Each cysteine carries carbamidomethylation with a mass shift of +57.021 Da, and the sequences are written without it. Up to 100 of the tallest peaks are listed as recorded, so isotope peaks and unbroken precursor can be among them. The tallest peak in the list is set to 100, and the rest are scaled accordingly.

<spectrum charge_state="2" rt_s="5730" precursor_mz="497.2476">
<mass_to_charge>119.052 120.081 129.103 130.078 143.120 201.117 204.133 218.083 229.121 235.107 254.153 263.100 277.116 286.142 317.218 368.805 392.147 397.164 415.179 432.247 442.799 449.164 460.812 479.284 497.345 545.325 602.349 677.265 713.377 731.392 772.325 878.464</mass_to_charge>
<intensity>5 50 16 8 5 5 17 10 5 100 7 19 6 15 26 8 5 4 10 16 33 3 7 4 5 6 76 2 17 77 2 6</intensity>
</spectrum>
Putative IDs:
* N(deam)FEGLDLGK 0.99
PTMs: deamidation on N1
Elemental formula: C44H68N10O16
Calculated mass: 992.4815 Da
Precursor mass error: -0.8 ppm
Bond coverage: 7 of 8
Measured neutral mass: 992.481 Da
Identified fragments: y2 (204.133) | y3 (317.218) | y4 (432.247) | y5 (545.325) | y6 (602.349) | y7 (731.392) | y8 (878.464) | b2 (263.100) | b3 (392.147) | b4 (449.164) | b6 (677.265) | y1-H2O (129.103) | y7-H2O (713.377) | a2 (235.107) | int. FE (277.116) | int. EGLD (415.179) | immonium F (120.081)

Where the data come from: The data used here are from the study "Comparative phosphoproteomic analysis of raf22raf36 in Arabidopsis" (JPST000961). This one is from Arabidopsis thaliana. Phosphopeptide-enriched protein digests from Arabidopsis plants analysed by LC-MS/MS on a TripleTOF 5600. Proteins were cut into peptides with trypsin. The measurements were made on TripleTOF 5600.